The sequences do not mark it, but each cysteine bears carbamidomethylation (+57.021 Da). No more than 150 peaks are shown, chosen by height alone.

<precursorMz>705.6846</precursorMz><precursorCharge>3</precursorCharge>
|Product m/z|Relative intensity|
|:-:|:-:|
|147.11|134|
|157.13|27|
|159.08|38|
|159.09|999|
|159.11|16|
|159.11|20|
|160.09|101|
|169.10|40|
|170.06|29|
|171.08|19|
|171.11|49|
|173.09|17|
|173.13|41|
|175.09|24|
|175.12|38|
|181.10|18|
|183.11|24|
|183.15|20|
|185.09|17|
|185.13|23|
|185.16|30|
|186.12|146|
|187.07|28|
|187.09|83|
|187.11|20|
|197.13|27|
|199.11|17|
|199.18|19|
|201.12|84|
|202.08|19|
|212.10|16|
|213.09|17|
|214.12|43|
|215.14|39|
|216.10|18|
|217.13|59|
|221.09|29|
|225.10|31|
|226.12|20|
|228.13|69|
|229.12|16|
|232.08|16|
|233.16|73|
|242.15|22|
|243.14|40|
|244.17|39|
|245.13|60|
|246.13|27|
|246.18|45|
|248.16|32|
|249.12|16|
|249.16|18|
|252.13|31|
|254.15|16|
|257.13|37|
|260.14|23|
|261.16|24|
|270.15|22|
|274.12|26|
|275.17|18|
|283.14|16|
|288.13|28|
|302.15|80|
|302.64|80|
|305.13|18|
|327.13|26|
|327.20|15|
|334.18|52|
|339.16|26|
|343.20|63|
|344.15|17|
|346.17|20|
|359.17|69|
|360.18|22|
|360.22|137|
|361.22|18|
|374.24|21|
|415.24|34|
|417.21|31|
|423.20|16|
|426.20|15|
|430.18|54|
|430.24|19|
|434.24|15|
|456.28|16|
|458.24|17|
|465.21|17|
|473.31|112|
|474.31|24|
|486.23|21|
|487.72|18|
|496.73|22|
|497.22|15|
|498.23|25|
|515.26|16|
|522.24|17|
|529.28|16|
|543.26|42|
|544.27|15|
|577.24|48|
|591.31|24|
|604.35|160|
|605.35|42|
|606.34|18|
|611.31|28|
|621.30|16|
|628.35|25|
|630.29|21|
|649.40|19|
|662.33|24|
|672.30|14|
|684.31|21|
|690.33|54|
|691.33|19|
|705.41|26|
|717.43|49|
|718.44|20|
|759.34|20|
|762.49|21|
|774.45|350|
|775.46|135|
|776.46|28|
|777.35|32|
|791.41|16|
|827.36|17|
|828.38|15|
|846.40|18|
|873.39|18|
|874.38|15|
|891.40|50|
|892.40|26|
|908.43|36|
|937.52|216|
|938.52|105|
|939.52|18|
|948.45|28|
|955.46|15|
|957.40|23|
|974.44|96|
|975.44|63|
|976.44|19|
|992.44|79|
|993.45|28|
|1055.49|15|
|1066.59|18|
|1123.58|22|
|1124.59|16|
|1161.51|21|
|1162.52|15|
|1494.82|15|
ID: FPTACLSNTWYGIMLNVK, probability 99%
Molecular formula: C97H147N23O26S2
Calculated monoisotopic mass: 2114.0329 Da
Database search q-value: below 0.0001
From protein: Regulator of microtubule dynamics protein 1 (EmuJ_000907600, A0A068Y9G2)
Organism: Echinococcus multilocularis
Observed mass: 2114.032 Da
Order taken from the database: F1-P2
Fragment assignments: 159.09 = imm W; 774.45 = y7; 937.52 = y8; 604.35 = y5; 186.12 = int NV-CO; 360.22 = y3; 775.46 = y7 13C; 147.11 = y1; 473.31 = y4; 938.52 = y8 13C; 160.09 = imm W 13C; 974.44 = b9-H2O; 201.12 = int LS; 302.15 = int GIM; 992.44 = b9; 359.17 = int MLN; 228.13 = int LN; 343.20 = y3-NH3; 975.44 = b9-H2O 13C; 245.13 = b2; 217.13 = a2; 690.33 = b6; 430.18 = int PTAC; 334.18 = int YGI; 891.40 = b8; 717.43 = y6; 171.11 = int GI; 577.24 = b5; 246.18 = y2; 214.12 = int NV; 543.26 = int PTACL; 173.13 = int LS-CO; 415.24 = int GIML; 777.35 = b7; 417.21 = b4; 252.13 = int PTA-H2O; 221.09 = int YG; 288.13 = int TW; 776.46 = y7 13C2; 993.45 = b9 13C; 246.13 = int CL-CO; 892.40 = b8 13C; 274.12 = int CL; 662.33 = a6; 183.11 = int LS-H2O; 474.31 = y4 13C; 260.14 = int TW-CO; 360.18 = int MLN 13C; 270.15 = int PTA; 1161.51 = b10-NH3; 630.29 = int PTACLS; 346.17 = b3; 976.44 = b9-H2O 13C2; 202.08 = int SN; 691.33 = b6 13C; 216.10 = int NT; 181.10 = int PT-H2O; 939.52 = y8 13C2; 873.39 = b8-H2O; 361.22 = y3 13C; 173.09 = int TA; 458.24 = int MLNV; 199.11 = int PT; 232.08 = int AC; 456.28 = y4-NH3; 1162.52 = b10-NH3 13C; 327.20 = int LNV; 874.38 = b8-NH3

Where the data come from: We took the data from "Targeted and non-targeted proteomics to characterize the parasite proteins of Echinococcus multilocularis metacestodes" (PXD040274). The sample analysed here came from Echinococcus multilocularis. Experimental condition: material: metacestode vesicle tissue; method: nanoLC C18, Q Exactive, data-dependent label-free. Peptides were produced with trypsin as the protease. The spectra were recorded with HCD fragmentation.